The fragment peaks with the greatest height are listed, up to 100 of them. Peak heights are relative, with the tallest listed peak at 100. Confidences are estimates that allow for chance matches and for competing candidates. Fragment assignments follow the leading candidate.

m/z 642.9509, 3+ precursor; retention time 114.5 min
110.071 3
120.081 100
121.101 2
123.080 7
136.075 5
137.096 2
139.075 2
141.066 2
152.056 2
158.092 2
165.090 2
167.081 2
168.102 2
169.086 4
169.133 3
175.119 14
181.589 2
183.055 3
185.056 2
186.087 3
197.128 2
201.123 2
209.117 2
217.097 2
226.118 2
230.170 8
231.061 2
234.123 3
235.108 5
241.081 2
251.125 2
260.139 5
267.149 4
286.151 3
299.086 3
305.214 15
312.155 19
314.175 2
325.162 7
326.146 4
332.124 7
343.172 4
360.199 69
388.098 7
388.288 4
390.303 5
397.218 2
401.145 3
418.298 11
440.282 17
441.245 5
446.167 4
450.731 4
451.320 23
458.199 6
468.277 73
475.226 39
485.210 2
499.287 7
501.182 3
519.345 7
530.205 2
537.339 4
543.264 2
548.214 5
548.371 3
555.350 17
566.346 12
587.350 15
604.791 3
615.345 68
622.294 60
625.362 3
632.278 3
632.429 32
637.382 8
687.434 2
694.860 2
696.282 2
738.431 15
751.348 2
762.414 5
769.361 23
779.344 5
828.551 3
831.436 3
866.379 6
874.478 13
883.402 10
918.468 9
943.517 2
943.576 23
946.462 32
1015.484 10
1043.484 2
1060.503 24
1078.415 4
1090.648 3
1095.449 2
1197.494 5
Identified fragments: 175.119 [y1+]; 360.199 [y3+]; 475.226 [y4+]; 622.294 [y5+]; 769.361 [y6+]; 883.402 [y7+]; 468.277 [b1+]; 615.345 [b2+]; 762.414 [b3+]; 158.092 [y1-NH3+]; 286.151 [y2-NH3+]; 343.172 [y3-NH3+]; 458.199 [y4-NH3+]; 751.348 [y6-H2O+]; 866.379 [y7-NH3+]; 831.436 [b4-H3PO4+]; 946.462 [b5-H3PO4+]; 1060.503 [b6-H3PO4+]; 440.282 [a1+]; 587.350 [a2+]; 186.087 [GQ internal]; 120.081 [imm. F]; 136.075 [imm. Y]; 305.214 [tag ion]
Peptide candidates: {"[+304.2071]-YFFS[+79.9663]DNFFDGQR": "99%"}
Monoisotopic mass: 1925.8310 Da
Matched intensity: 60%
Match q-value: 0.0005
Source protein: Protein salvador homolog 1 (Sav1, Q8VEB2)
Position in protein: 134-145
Stretches of unproven order: S4-D5, G10-Q11

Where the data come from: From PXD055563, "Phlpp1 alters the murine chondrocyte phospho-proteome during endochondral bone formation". Taxon: Mus musculus. Conditions of this sample: material: chondrocytes; extract: phosphopeptide enriched (Fe-NTA); fraction: 02. Digestion: trypsin. Instrument: Orbitrap Fusion Lumos.